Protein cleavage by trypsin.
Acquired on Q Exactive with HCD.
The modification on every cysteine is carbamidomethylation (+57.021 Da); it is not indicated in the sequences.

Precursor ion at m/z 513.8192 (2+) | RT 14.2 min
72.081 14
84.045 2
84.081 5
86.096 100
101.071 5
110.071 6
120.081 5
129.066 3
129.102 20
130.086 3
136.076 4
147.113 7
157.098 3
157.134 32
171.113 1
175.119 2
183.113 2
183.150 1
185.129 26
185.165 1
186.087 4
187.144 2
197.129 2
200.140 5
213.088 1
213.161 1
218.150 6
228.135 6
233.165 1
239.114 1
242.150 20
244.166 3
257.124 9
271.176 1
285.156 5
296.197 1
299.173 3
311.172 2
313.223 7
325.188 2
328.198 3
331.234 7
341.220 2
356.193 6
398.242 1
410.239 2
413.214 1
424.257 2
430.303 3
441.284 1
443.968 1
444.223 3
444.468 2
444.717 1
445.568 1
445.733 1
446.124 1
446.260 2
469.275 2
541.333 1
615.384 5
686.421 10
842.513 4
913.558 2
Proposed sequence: IAGVAGQVLAK [very strong]
Elemental formula: C46H83N13O13
Calculated monoisotopic mass: 1025.6233 Da
Share of listed intensity explained: 85%
Backbone bonds with an ion: 9 of 10
Stretches of unproven order: I1-A2
Matched peaks: immonium V (72.081), immonium Q-NH3 (84.045), immonium K-NH3 (84.081), immonium L/I (86.096), immonium Q (101.071), internal AG (129.066), y1-H2O (129.102), y1-NH3 (130.086), y1 (147.113), internal GV (157.098), a2 (157.134), internal VA (171.113), b2 (185.129), internal VL-CO (185.165), internal GQ (186.087), y2-H2O (200.140), internal VL (213.161), y2 (218.150), internal QV (228.135), b3 (242.150), internal AGQ (257.124), internal GQV (285.156), internal AGVA (299.173), y3-H2O (313.223), y3 (331.234), b4 (341.220), internal VAGQ (356.193), internal GQVL (398.242), y4 (430.303), a6 (441.284), b6 (469.275), y5-NH3 (541.333), y6 (615.384), y7 (686.421), y9 (842.513)